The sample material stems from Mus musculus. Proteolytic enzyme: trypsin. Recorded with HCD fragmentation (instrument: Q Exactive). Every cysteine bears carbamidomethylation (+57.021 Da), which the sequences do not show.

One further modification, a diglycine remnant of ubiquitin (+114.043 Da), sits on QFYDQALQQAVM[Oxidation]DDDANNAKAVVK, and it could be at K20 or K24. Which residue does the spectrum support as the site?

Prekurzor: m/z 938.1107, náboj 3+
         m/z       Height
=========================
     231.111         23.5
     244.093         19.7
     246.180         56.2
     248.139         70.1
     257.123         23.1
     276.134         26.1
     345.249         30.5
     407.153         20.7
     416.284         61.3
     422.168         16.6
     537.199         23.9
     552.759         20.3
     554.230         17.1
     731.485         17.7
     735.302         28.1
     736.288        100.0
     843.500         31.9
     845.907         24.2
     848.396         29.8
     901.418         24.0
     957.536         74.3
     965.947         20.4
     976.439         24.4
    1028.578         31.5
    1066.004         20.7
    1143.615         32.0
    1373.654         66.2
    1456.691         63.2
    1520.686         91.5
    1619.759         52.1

Agreement with y2 at 246.180, y3 at 345.249 and y4 at 416.284 is found for K20 but not for K24. The answer is K20, corresponding to QFYDQALQQAVM[Oxidation]DDDANNAK[GG]AVVK.

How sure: 99%
Ion assignments:
| m/z | ion |
|---|---|
| 244.093 | internal DQ |
| 246.180 | y2 |
| 248.139 | a2 |
| 257.123 | internal QQ |
| 276.134 | b2 |
| 345.249 | y3 |
| 407.153 | internal YDQ |
| 416.284 | y4 |
| 422.168 | b3-NH3 |
| 537.199 | b4-NH3 |
| 554.230 | b4 |
| 735.302 | b6-H2O |
| 736.288 | b6-NH3 |
| 843.500 | y7 |
| 845.907 | y15^2 |
| 848.396 | b7-H2O |
| 901.418 | y16-NH3^2 |
| 957.536 | y8 |
| 976.439 | b8-H2O |
| 1028.578 | y9 |
| 1066.004 | y19^2 |
| 1143.615 | y10 |
| 1373.654 | y12 |
| 1456.691 | y13-CH4SO |
| 1520.686 | y13 |
| 1619.759 | y14 |